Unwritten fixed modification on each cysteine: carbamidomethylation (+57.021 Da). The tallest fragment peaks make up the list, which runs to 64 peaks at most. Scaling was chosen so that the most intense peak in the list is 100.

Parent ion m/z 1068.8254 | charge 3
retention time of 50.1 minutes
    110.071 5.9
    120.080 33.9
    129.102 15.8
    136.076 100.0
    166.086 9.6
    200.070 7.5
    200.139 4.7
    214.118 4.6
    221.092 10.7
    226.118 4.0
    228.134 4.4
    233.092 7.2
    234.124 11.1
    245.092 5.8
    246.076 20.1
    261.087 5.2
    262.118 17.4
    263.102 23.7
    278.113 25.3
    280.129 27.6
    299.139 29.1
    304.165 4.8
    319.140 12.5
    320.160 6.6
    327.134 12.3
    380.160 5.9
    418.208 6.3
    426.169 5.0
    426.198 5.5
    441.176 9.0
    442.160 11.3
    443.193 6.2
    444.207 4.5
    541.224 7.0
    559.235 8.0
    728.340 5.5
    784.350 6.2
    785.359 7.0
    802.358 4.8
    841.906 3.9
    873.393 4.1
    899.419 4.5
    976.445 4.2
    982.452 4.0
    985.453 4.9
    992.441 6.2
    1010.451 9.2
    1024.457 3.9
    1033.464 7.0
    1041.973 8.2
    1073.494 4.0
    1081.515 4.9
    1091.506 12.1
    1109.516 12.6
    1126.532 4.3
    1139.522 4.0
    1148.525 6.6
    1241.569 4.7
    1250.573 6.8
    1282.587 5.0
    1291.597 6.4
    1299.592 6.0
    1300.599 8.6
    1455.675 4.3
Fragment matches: 166.09 = y1; 280.13 = y2; 443.19 = y3; 444.21 = b4; 559.24 = b5; 802.36 = b7; 873.39 = b8; 1010.45 = b9; 1109.52 = b10; 1299.59 = b11; 1455.68 = b13; 728.34 = b13(2+); 785.36 = b14(2+); 841.91 = b15(2+); 899.42 = b16(2+); 1041.97 = b19(2+); 1091.51 = b20(2+); 1148.53 = b21(2+); 1250.57 = b23(2+); 262.12 = y2-H2O; 263.10 = y2-NH3; 426.17 = y3-NH3; 426.20 = b4-H2O; 541.22 = b5-H2O; 784.35 = b7-H2O; 992.44 = b9-H2O; 976.45 = b18-NH3(2+); 1033.46 = b19-NH3(2+); 1139.52 = b21-H2O(2+); 1241.57 = b23-H2O(2+); 1291.60 = b24-NH3(2+); 982.45 = a9; 200.14 = internal-KA; 214.12 = internal-VN; 228.13 = internal-NL; 278.11 = internal-YN; 299.14 = internal-YY-CO; 304.17 = internal-FGV; 319.14 = internal-NFG; 320.16 = internal-GVY; 327.13 = internal-YY; 418.21 = internal-VNFG; 441.18 = internal-YYN; 110.07 = imm. H; 120.08 = imm. F; 136.08 = imm. Y; 1300.60 = b11 iso1
Candidate sequences:
* EDKADKDAHVW[Trp->Kynurenin]GVNLDGNNVNFGVYYNF (confidence 90%)
Calculated mass: 3203.4585 Da
Precursor error: -1.3 ppm
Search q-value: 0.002
Precursor neutral mass: 3203.454 Da
Residues the ladder does not order: E1-A4, K6-D7, G12-V13, G17-N19, F22-G23, V24-Y25

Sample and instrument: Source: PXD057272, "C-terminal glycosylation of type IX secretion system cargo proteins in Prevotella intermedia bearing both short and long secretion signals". The sample was sourced from Prevotella intermedia ATCC 25611 = DSM 20706. Proteolytic enzyme: trypsin. Which instrument? Orbitrap Fusion Lumos.